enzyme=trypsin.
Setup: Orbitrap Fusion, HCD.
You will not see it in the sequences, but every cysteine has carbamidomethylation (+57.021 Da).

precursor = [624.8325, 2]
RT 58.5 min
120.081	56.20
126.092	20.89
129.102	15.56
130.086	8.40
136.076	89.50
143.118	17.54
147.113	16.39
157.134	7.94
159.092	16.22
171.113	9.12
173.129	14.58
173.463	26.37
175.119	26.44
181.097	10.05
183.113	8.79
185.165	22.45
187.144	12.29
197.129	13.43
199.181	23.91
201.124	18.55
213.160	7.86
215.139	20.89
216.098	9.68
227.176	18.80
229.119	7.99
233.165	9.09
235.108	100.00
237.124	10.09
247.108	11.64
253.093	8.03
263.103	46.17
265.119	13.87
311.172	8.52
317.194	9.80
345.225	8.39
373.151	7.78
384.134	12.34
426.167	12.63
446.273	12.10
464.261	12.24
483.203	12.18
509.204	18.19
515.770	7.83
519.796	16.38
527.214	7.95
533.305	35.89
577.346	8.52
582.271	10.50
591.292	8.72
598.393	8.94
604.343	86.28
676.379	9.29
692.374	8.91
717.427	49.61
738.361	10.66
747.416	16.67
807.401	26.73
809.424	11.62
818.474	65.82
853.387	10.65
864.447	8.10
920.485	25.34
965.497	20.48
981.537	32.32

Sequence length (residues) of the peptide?
11 amino acid residues.

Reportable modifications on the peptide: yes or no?
No modifications to list.

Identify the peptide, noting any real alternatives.
LSQLDDLFAAR (99%)

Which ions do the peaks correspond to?
175.119 (y1) | 317.194 (y3) | 464.261 (y4) | 577.346 (y5) | 692.374 (y6) | 807.401 (y7) | 920.485 (y8) | 201.124 (b2) | 515.770 (y9-H2O++) | 183.113 (b2-H2O) | 311.172 (b3-H2O) | 173.129 (a2) | 120.081 (immonium F)